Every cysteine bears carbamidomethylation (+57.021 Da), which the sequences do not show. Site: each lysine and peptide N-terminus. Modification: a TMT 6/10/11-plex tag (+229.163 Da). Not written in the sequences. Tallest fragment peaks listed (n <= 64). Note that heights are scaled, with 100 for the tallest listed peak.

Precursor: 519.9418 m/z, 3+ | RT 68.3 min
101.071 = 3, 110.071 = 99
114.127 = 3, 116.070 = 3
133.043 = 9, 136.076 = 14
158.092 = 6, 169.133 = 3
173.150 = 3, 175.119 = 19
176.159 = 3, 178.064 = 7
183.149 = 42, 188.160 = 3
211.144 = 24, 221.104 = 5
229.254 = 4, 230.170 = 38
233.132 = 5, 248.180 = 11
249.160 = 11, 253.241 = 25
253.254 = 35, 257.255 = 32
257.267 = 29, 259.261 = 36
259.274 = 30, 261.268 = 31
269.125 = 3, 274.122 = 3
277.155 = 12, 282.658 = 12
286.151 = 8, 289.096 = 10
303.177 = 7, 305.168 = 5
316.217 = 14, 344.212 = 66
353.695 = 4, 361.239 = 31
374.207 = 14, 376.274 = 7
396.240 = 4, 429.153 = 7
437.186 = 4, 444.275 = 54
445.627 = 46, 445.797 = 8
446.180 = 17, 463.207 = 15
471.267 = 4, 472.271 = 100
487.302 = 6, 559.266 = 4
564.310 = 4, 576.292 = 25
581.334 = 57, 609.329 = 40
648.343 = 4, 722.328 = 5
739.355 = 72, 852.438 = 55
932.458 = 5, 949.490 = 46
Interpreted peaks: 101.071 [Q immonium], 110.071 [H immonium], 133.043 [C(cam) immonium], 136.076 [Y immonium], 158.092 [y1-NH3], 175.119 [y1], 183.149 [PL-CO internal], 211.144 [PL internal], 230.170 [tag ion], 249.160 [LY-CO internal], 274.122 [IC internal], 277.155 [LY internal], 286.151 [y2-NH3], 289.096 [CQ internal], 303.177 [y2], 305.168 [b3++], 316.217 [a1], 344.212 [b1], 353.695 [b4++], 374.207 [PLY internal], 437.186 [YIC internal], 444.275 [a2], 446.180 [y3-NH3], 463.207 [y3], 472.271 [b2], 559.266 [y4-NH3], 576.292 [y4], 581.334 [a3], 609.329 [b3], 722.328 [y5-NH3], 739.355 [y5], 852.438 [y6], 932.458 [y7-NH3], 949.490 [y7]
Match: NQHPLYICQR - 99%
Monoisotopic mass: 1556.8085 Da
Backbone bonds with an ion: 9 of 9
Protein's organism: Mytilus galloprovincialis
Measured neutral mass: 1556.804 Da

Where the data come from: The sample was prepared from Mytilus galloprovincialis. The sample: material: oocytes; multiplexed conditions: seawater control, DMSO 1.5 M, ethylene glycol 1.5 M, each cryoprotectant with flash freezing or monitored slow freezing; fraction: 5. Enzymatic digestion was performed using trypsin. For these measurements the instrument was LTQ Orbitrap Elite.